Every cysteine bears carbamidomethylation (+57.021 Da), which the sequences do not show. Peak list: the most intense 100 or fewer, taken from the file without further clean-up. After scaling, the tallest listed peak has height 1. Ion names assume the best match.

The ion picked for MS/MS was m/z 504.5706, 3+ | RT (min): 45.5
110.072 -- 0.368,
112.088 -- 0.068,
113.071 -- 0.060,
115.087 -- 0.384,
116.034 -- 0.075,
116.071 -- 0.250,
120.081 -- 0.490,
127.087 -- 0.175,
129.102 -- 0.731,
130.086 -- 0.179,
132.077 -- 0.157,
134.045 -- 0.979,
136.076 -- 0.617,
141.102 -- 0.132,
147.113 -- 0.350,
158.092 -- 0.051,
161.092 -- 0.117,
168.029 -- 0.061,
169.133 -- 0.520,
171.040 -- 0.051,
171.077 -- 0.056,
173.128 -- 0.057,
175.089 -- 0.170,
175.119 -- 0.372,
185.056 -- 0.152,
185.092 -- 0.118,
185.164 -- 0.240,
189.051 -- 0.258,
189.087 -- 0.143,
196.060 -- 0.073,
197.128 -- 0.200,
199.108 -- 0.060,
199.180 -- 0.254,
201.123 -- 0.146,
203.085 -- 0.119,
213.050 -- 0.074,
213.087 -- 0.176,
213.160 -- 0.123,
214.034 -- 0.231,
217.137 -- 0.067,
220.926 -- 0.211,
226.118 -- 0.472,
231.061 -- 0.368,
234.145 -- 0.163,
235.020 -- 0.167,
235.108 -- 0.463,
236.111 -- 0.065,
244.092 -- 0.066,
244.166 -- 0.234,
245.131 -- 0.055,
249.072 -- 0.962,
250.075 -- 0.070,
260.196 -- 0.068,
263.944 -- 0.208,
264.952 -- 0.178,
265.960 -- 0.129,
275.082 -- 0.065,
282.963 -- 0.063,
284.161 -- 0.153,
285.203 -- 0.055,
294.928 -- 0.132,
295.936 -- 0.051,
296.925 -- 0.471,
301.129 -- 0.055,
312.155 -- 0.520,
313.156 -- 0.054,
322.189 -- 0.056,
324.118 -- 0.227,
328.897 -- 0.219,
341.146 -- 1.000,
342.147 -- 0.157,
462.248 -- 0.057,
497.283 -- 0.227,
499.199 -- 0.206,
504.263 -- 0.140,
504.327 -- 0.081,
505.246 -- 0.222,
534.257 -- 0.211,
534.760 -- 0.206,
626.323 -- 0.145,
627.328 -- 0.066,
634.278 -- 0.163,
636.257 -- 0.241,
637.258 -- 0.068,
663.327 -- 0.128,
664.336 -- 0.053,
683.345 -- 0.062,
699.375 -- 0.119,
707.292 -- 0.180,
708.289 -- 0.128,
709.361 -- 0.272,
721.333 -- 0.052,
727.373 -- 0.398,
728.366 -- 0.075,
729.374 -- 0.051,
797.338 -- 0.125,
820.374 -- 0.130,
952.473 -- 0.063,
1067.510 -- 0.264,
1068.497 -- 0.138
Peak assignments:
- y1 +D, 134.045
- y2 +D, 249.072
- b2 +RK, 285.203
- b4 +PD, 497.283
- b5 +E, 626.323
- b6 +T, 727.373
- b8 +PQ, 952.473
- b9 +D, 1067.510
- b9++, 534.257
- y1-H2O, 116.034
- y2-H2O, 231.061
- b6-H2O, 709.361
- a6, 699.375
- internal DPV, 312.155
- internal PQD, 341.146
- immonium R-NH3, 112.088
- y2 13C, 250.075
- internal DPV 13C, 313.156
- internal PQD 13C, 342.147
- b9++ 13C, 534.760
- b5 13C, 627.328
Leading candidate: RKPDETPQDPVDD
Estimated confidence: confident, 99%
Alternative assignments: n/a
PTMs: none | Molecular formula: C62H98N18O26 | Mass error: +0.0 ppm | Explained intensity: 31% | Bond coverage: 8 of 12

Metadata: Species of origin: Glycine max. Sample conditions: material: leaf; setting: growth chamber, vermiculite; time: 28 days after planting. Proteolysis was carried out with trypsin. MS used: Q Exactive HF.